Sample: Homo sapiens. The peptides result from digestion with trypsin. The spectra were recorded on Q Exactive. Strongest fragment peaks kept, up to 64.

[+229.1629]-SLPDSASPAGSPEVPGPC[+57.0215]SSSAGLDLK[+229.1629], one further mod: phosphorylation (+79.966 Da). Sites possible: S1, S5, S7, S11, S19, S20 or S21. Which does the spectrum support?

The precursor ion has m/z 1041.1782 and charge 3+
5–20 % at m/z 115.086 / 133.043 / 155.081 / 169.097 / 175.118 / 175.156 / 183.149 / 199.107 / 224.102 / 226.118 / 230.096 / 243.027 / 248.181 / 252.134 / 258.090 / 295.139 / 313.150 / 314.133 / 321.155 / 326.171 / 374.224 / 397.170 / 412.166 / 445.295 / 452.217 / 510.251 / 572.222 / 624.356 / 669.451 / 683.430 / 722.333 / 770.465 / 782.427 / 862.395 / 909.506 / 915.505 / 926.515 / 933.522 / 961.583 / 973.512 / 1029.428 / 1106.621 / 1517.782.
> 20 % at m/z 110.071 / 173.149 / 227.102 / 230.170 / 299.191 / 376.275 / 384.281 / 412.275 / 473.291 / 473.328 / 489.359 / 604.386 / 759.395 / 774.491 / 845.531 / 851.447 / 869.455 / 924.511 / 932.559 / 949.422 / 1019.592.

Take b1+ at 397.170, b2+ at 510.251 and b4+ at 722.333: this evidence fits S1 and not S5. S1 fits b1+ at 397.170, b2+ at 510.251 and b4+ at 722.333; the alternative, S7, fails to. The ions b1+ at 397.170, b2+ at 510.251 and b4+ at 722.333 fit S1 and not S11. The modification is located at S1, i.e. [+229.1629]-S[+79.9663]LPDSASPAGSPEVPGPC[+57.0215]SSSAGLDLK[+229.1629].

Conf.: high
Peak annotations:
  133.04 Imm-C(cam)
  226.12 internal PAG
  230.17 cleaved tag
  252.13 internal PGP
  313.15 internal SPAG
  314.13 internal SPE
  326.17 internal LPD
  376.28 y1+
  397.17 b1+
  412.17 internal PGPC[+57.0215]
  412.28 b2-H3PO4+
  489.36 y2+
  510.25 b2+
  604.39 y3+
  624.36 b4-H3PO4+
  722.33 b4+
  759.40 y13++
  774.49 y5+
  782.43 b6-H3PO4+
  845.53 y6+
  862.40 b6-H2O+
  869.46 b7-H3PO4+
  932.56 y7+
  949.42 b7-H2O+
  1019.59 y8+
  1106.62 y9+
  1517.78 y13+